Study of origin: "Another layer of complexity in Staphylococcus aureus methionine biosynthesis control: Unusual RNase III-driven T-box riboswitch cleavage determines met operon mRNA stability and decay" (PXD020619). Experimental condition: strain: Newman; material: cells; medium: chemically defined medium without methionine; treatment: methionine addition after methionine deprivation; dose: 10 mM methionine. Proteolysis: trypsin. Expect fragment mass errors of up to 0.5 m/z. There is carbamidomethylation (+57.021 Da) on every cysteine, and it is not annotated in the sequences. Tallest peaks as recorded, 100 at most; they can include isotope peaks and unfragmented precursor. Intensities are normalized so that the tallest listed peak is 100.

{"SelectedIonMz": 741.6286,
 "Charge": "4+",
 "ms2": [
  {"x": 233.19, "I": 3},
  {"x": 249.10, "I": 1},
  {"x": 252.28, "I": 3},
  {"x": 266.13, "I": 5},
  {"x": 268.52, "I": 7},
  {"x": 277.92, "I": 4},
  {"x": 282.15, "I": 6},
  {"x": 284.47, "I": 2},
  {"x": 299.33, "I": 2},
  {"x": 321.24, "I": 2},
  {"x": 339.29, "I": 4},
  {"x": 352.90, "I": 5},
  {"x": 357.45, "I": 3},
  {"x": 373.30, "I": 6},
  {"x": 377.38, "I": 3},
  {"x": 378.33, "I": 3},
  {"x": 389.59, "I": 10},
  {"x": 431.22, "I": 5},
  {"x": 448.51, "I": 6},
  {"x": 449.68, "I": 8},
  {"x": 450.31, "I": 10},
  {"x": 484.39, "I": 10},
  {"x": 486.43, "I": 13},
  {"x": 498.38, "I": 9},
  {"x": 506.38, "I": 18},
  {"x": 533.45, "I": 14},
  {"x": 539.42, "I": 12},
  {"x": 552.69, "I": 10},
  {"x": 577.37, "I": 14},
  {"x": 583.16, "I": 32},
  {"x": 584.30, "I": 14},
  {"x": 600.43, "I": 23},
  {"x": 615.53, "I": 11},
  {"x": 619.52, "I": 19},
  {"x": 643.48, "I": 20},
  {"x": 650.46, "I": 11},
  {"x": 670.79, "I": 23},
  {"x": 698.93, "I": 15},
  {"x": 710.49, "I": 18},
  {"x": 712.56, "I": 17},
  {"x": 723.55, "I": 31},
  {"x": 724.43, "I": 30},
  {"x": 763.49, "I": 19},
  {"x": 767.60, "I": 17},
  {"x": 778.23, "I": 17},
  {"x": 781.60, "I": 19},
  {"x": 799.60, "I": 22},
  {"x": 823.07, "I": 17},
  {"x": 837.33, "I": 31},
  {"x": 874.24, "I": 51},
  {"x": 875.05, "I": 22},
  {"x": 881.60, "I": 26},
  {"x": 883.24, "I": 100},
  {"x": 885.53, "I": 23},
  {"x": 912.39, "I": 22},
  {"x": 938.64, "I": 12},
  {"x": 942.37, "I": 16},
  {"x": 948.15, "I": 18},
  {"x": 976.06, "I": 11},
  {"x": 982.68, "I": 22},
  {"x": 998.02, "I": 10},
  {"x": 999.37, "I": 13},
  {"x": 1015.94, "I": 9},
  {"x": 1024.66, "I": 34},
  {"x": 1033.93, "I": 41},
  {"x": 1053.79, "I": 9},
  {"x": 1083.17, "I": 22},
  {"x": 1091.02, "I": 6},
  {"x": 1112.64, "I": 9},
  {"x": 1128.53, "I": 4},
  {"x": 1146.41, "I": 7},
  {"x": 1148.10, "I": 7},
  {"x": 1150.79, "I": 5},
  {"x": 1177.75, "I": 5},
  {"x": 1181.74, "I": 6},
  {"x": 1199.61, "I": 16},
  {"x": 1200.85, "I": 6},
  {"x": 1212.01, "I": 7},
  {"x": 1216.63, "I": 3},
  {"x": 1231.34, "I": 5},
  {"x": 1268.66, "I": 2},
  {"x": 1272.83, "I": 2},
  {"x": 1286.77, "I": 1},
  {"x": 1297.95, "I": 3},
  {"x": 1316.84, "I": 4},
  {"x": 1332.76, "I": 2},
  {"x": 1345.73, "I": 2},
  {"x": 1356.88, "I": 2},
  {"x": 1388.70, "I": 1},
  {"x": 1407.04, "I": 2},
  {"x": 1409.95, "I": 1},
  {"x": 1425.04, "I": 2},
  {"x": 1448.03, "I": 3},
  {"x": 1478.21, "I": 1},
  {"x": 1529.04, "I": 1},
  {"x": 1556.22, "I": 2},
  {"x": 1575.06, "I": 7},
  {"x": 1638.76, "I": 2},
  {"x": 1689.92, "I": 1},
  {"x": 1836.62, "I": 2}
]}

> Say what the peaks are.
377.38 is y3+ +TTR, 506.38 is y4+ +E, 619.52 is y5+ +L, 881.60 is y7+ +DF, 982.68 is y8+ +T, 1053.79 is y9+ +A, 712.56 is y12++ +EQI, 778.23 is y13++ +M, 883.24 is y15++ +PI, 976.06 is y17++ +DA, 1033.93 is y18++ +D, 1083.17 is y19++ +V, 373.30 is b4+, 486.43 is b5+ +I, 615.53 is b6+ +E, 799.60 is b8+ +AI, 1199.61 is b12+, 1409.95 is b14+ +PI, 874.24 is y15-H2O++, 1024.66 is y18-H2O++, 781.60 is b8-H2O+, 1181.74 is b12-H2O+

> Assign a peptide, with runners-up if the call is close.
1) VTTAIEAIVDDAPIMEQIATDFLETTR - 0.99

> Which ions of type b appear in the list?
b4, b5, b6, b8, b12 and b14.

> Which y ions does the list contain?
y3, y4, y5, y7, y8, y9, y12, y13, y15, y17, y18 and y19.